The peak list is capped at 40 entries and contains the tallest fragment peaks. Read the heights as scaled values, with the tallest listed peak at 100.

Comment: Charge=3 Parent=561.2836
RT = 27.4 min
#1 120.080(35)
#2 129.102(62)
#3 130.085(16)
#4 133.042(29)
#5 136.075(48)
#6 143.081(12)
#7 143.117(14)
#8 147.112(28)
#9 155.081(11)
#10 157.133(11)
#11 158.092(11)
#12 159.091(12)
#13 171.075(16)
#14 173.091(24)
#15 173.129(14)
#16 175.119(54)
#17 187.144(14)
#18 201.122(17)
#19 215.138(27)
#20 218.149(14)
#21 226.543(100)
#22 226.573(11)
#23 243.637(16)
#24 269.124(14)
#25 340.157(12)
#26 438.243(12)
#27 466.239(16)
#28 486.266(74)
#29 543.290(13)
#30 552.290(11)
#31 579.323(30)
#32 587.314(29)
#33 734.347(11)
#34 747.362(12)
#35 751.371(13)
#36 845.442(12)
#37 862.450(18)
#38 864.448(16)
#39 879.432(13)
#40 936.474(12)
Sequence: ITNHILGDAC[Carbamidomethyl]TPGNAK
Posterior probability: 0.99
Competing matches: none in contention
Intensity explained: 48%
Observed mass: 1680.829 Da
Residues whose order the peaks leave open: I1-T2, N3-H4, L6-D8, A9-C10, P12-N14
Fragment annotation: 129.102: y1-H2O, 130.085: y1-NH3, 133.042: immonium C(cam), 147.112: y1, 187.144: a2, 201.122: y2-NH3, 215.138: b2, 218.149: y2, 243.637: y5 2+, 269.124: internal PGN, 340.157: internal PGNA, 438.243: a4, 466.239: b4, 486.266: y5, 579.323: b5, 587.314: y6, 734.347: y14 2+, 864.448: b8

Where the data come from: The sample: material: tomb wall material. Digestion was done with trypsin. The instrument was Orbitrap Exploris 480.